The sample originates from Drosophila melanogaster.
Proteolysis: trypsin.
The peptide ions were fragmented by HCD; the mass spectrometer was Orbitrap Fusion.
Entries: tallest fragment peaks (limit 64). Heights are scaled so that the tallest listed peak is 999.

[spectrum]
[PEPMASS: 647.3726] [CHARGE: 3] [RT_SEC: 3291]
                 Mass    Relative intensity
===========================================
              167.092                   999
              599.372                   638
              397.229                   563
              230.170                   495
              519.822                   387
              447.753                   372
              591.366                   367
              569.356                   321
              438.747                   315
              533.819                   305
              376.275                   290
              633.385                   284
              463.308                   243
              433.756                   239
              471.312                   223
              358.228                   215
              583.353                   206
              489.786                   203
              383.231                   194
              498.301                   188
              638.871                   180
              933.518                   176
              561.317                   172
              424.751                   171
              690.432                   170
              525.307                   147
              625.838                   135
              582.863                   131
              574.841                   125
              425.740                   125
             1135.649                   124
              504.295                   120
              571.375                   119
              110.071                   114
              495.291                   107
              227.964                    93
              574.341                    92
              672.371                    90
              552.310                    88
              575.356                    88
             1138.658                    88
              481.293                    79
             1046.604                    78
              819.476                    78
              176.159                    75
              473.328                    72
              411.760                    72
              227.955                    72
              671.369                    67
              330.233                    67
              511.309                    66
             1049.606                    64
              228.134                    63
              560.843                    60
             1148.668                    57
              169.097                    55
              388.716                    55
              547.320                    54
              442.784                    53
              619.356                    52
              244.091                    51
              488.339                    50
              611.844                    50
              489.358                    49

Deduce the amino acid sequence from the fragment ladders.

The 3+ precursor ion, m/z 647.3726, has neutral mass 1939.096 Da.

With water plus a proton (19.018) as the starting point, the y ladder from the C-terminus reads:
y1 376.275: +357.257 = K(+229.16)
y2 463.308: +87.033 = S
y3 591.366: +128.058 = Q
y4 690.432: +99.066 = V
y5 819.476: +129.044 = E
y6 933.518: +114.042 = N
y7 1046.604: +113.086 = L/I
The gap from the last y ion to the whole peptide (MH+) is 893.50, which corresponds to an unassigned stretch

Reading the b ions from the N-terminus, with a proton (1.007) as the start:
b1 358.228: +357.221 = Q with the terminal +229.16
b2 471.312: +113.084 = L/I
b3 599.372: +128.060 = Q

Across the two ladders, b 599.372 to the complement of y 1046.604: 295.13 = an unassigned stretch

These steps get as far as [TMT6plex]-QLQ<gap 295.13>LNEVQSK[TMT6plex], leaving the gaps open. Mass does not tell L from I, so L stands for either.

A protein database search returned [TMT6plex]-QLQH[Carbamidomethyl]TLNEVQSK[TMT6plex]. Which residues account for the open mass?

- H[Carbamidomethyl]T: calculated 295.128, observed 295.13
The peptide's calculated mass is 1939.089 Da.

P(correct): 90%
Assigned peaks:
- 110.07: imm(H)
- 228.13: LN internal
- 230.17: whole tag
- 244.09: NE internal
- 330.23: a1
- 358.23: b1
- 376.28: y1
- 388.72: b4-NH3(2+)
- 397.23: b4(2+)
- 438.75: b5-H2O(2+)
- 447.75: b5(2+)
- 463.31: y2
- 471.31: b2
- 495.29: b6-H2O(2+)
- 504.30: b6(2+)
- 552.31: b7-H2O(2+)
- 561.32: b7(2+)
- 571.38: a3
- 574.34: y3-NH3
- 591.37: y3
- 599.37: b3
- 625.84: b8(2+)
- 671.37: y9(2+)
- 690.43: y4
- 819.48: y5
- 933.52: y6
- 1046.60: y7